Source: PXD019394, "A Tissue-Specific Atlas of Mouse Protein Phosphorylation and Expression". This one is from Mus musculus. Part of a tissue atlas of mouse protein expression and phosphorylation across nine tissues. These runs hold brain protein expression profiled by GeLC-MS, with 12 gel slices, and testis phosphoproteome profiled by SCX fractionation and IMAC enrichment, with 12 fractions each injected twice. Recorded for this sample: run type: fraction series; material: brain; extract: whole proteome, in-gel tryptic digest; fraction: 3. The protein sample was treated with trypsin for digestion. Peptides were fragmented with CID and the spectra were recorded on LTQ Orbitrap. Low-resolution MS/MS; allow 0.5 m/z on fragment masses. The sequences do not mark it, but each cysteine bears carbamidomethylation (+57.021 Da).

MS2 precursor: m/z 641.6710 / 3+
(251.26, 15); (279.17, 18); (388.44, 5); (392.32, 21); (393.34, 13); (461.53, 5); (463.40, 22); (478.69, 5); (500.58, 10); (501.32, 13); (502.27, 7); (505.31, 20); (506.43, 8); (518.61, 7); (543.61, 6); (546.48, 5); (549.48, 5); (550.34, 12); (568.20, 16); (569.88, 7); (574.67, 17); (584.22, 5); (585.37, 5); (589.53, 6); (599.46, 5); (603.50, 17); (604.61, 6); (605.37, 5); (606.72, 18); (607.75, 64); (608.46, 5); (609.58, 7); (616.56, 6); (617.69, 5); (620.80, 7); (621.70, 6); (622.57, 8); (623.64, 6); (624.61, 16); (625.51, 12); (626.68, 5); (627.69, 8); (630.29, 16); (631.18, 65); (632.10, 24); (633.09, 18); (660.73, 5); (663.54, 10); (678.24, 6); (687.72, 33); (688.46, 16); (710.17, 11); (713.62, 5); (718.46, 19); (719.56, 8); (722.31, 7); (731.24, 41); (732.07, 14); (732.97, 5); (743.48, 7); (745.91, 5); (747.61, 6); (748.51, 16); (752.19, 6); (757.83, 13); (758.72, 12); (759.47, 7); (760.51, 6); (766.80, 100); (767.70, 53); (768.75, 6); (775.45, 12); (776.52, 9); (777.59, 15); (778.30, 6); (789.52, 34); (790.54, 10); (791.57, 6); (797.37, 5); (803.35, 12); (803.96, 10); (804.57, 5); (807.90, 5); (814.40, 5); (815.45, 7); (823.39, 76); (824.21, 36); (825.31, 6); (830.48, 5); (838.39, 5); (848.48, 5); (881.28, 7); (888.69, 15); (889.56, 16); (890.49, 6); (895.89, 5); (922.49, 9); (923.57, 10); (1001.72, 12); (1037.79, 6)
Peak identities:
a2 251.26
b2 279.17
b3 392.32
b4 463.40
y4 505.31
y4 isotope 506.43
b5 550.34
b10 2+ 568.20
b11 2+ 603.50
y11 2+ 631.18
b6 663.54
y12 2+ 687.72
b13 2+ 710.17
y6 718.46
y6 isotope 719.56
y13 2+ 731.24
y14 2+ 766.80
y7 789.52
y7 isotope 790.54
y15 2+ 823.39
Likeliest peptide: DYIASLPFQVANVWATK
Confidence in the match: confident
Modified residues: none; Monoisotopic mass: 1921.9938 Da; Explained intensity: 41%; Protein match: Anaphase-promoting complex subunit 1 (Anapc1, P53995); Protein positions: 168-184; Taxon: Mus musculus; Precursor neutral mass: 1921.991 Da